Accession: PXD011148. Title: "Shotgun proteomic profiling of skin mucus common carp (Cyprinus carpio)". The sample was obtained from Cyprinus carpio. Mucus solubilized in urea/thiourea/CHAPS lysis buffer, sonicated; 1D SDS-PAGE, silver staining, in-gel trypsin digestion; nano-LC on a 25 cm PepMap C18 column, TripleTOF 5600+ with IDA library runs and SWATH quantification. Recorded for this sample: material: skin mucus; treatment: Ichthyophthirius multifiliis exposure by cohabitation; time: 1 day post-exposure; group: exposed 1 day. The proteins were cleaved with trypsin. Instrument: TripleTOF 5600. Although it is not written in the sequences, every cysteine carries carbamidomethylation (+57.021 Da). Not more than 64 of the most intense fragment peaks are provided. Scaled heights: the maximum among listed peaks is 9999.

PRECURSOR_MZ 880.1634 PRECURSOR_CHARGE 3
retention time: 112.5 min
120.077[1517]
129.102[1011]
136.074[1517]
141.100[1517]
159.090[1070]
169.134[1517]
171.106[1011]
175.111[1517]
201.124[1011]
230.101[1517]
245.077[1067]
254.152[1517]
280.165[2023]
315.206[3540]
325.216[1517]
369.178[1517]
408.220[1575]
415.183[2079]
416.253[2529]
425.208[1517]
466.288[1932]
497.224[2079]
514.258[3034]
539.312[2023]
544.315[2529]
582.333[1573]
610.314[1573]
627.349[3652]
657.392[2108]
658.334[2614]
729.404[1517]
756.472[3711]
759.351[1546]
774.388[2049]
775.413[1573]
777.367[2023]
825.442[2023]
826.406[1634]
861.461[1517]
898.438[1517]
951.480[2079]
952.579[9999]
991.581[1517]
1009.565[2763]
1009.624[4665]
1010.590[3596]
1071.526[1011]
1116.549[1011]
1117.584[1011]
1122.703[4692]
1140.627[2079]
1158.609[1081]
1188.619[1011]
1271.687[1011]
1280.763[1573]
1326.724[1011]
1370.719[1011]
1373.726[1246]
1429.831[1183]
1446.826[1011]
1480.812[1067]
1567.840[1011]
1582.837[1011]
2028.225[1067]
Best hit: ATAGNVLFSPLSISSALGPVVLGATPAK (99%)
Modified residues: none
Formula: C120H200N30O36
Explained intensity: 44%
Cleavages seen: 14 of 27
Source protein: Serpin domain-containing protein (A0A8C1SV71)
Position in protein: 23-50
Organism: Cyprinus carpio
Marked peaks: 129.102 is y1-H2O, 201.124 is y2-NH3, 254.152 is internal GPV, 315.206 is y3, 416.253 is y4, 514.258 is b6, 544.315 is y6, 610.314 is b7-NH3, 627.349 is b7, 657.392 is y7, 756.472 is y8, 861.461 is b9, 952.579 is y10, 991.581 is y11-H2O, 1009.624 is y11, 1122.703 is y12, 1140.627 is b12-H2O, 1158.609 is b12, 1271.687 is b13, 1280.763 is y14